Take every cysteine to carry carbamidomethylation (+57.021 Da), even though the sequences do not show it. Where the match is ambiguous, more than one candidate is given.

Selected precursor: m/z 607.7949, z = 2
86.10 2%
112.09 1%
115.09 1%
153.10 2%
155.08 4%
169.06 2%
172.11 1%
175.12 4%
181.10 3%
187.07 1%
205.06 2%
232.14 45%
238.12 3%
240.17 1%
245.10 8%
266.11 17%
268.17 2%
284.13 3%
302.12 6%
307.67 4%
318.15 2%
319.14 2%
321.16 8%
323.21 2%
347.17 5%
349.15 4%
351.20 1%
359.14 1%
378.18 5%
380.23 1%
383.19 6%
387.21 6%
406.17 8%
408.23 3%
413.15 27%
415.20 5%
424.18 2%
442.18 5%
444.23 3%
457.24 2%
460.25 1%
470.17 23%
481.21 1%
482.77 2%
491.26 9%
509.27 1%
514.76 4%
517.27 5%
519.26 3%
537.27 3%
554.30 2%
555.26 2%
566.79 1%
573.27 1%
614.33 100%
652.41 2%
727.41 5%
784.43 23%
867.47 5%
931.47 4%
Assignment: EGPM(+15.99)GLPGIDGR
Certainty: 99%
Other possibilities: none found
PTMs: oxidation on M4; Theoretical neutral mass: 1213.5761 Da; Error: -0.7 ppm; Backbone bonds with an ion: 10 of 11; Protein: Collagen alpha-2(I) chain (COL1A2, O46392); Residues: 465-476; Taxon: Canis lupus
Ion assignments: 86.10 immonium L/I; 112.09 immonium R-NH3; 155.08 internal-GP; 169.06 b2-H2O; 175.12 y1; 187.07 b2; 205.06 internal-M(+15.99)G; 232.14 y2; 245.10 internal-PM(+15.99); 266.11 b3-H2O; 268.17 internal-GLP; 284.13 b3; 302.12 internal-GPM(+15.99); 307.67 y6²⁺; 318.15 internal-M(+15.99)GL; 347.17 y3; 359.14 internal-GPM(+15.99)G; 383.19 internal-PGID; 413.15 b4-H2O; 415.20 internal-PM(+15.99)GL; 424.18 b5-CH4SO; 460.25 y4; 470.17 b5-H2O; 482.77 y10-CH4SO²⁺; 514.76 y10²⁺; 517.27 y5; 537.27 b6-CH4SO; 614.33 y6; 727.41 y7; 784.43 y8; 867.47 y9-CH4SO; 931.47 y9

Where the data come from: This sample is of Canis lupus familiaris origin. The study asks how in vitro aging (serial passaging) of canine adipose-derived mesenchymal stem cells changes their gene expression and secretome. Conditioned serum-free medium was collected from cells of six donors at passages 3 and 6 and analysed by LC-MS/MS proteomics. Recorded for this sample: strain: adipose-derived mesenchymal stem cells; material: secretome (conditioned culture medium); health: healthy donor; medium: serum-free DMEM low glucose, 48 h; extract: TCA/deoxycholate protein precipitation, trypsin digest. Digestion of the proteins employed trypsin. Instrument | Q Exactive Plus.